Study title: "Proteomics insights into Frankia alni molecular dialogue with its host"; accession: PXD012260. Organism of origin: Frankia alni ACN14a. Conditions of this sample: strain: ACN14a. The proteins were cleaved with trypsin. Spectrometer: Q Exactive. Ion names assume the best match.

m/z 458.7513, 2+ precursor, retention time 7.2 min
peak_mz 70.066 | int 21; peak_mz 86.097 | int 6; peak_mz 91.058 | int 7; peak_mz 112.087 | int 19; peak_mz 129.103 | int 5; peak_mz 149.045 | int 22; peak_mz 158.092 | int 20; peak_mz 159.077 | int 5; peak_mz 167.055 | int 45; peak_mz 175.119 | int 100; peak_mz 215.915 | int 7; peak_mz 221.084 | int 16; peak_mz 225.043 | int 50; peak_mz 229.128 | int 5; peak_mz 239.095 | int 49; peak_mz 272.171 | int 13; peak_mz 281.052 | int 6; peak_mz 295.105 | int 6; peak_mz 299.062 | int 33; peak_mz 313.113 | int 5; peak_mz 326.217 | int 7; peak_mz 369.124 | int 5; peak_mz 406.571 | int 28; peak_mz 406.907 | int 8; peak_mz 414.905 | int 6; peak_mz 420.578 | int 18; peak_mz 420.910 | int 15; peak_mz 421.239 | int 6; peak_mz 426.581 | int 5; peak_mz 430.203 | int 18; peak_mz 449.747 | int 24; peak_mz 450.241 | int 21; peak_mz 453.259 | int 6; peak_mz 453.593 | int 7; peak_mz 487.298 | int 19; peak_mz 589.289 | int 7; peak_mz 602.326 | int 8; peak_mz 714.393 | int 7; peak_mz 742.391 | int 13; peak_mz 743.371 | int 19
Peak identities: 175.119 y1 | 487.298 y4 | 602.326 y5 | 159.077 b2 | 430.203 b4 | 742.391 b7 | 158.092 y1-NH3 | 229.128 y2-NH3 | 714.393 a7 | 449.747 precursor-H2O^2 | 450.241 precursor-NH3^2 | 86.097 L/I immonium | 112.087 R-NH3 immonium
Ranked matches:
  ASRDQLAR - highly likely
Modifications: none; Precursor mass error: -0.6 ppm; Matched intensity: 39%; Bonds covered: 4 of 7; Organism: Frankia alni; Observed mass: 915.488 Da; Residues whose order the peaks leave open: A1-S2, Q5-A7